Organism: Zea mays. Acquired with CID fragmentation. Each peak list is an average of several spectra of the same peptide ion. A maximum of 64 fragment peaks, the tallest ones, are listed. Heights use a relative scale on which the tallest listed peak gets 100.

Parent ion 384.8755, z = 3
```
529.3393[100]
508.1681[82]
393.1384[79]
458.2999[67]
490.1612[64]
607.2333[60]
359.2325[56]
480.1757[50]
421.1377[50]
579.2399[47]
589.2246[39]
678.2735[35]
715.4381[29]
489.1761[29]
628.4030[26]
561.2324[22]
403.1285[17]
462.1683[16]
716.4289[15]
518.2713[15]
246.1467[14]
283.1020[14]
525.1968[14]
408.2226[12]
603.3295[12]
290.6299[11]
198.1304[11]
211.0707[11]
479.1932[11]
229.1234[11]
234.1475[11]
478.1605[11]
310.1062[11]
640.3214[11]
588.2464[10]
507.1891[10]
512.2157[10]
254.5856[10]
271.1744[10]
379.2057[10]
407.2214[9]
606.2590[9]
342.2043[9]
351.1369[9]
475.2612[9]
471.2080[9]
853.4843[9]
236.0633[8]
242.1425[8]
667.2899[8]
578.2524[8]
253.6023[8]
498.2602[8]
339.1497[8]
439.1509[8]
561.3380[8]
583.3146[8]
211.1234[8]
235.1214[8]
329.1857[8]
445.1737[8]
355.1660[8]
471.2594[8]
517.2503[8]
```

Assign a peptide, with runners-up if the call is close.
QGDHSVAVLAR 99%

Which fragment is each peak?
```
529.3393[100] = y5
508.1681[82] = b5-NH3
393.1384[79] = unassigned
458.2999[67] = y4
490.1612[64] = unassigned
607.2333[60] = b6-NH3
359.2325[56] = y3
480.1757[50] = unassigned
421.1377[50] = b4-NH3
579.2399[47] = unassigned
589.2246[39] = unassigned
678.2735[35] = b7-NH3
715.4381[29] = y7
489.1761[29] = unassigned
628.4030[26] = y6
561.2324[22] = unassigned
403.1285[17] = unassigned
462.1683[16] = unassigned
716.4289[15] = unassigned
518.2713[15] = unassigned
246.1467[14] = y2
283.1020[14] = b3-H2O
525.1968[14] = b5
408.2226[12] = unassigned
603.3295[12] = unassigned
290.6299[11] = unassigned
198.1304[11] = unassigned
211.0707[11] = b4-NH3 2+
479.1932[11] = unassigned
229.1234[11] = y2-NH3
234.1475[11] = unassigned
478.1605[11] = unassigned
310.1062[11] = internal GDH
640.3214[11] = unassigned
588.2464[10] = unassigned
507.1891[10] = b5-H2O
512.2157[10] = unassigned
254.5856[10] = b5-NH3 2+
271.1744[10] = unassigned
379.2057[10] = unassigned
407.2214[9] = unassigned
606.2590[9] = b6-H2O
342.2043[9] = y3-NH3
351.1369[9] = unassigned
475.2612[9] = y9-H2O 2+
471.2080[9] = unassigned
853.4843[9] = unassigned
236.0633[8] = unassigned
242.1425[8] = unassigned
667.2899[8] = unassigned
578.2524[8] = unassigned
253.6023[8] = unassigned
498.2602[8] = unassigned
339.1497[8] = b7-H2O 2+
439.1509[8] = unassigned
561.3380[8] = unassigned
583.3146[8] = unassigned
211.1234[8] = unassigned
235.1214[8] = unassigned
329.1857[8] = unassigned
445.1737[8] = unassigned
355.1660[8] = unassigned
471.2594[8] = unassigned
517.2503[8] = unassigned
```

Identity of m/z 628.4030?
The identity of the m/z 628.4030 peak is y6: the last 6 residues (VAVLAR), charge 1+.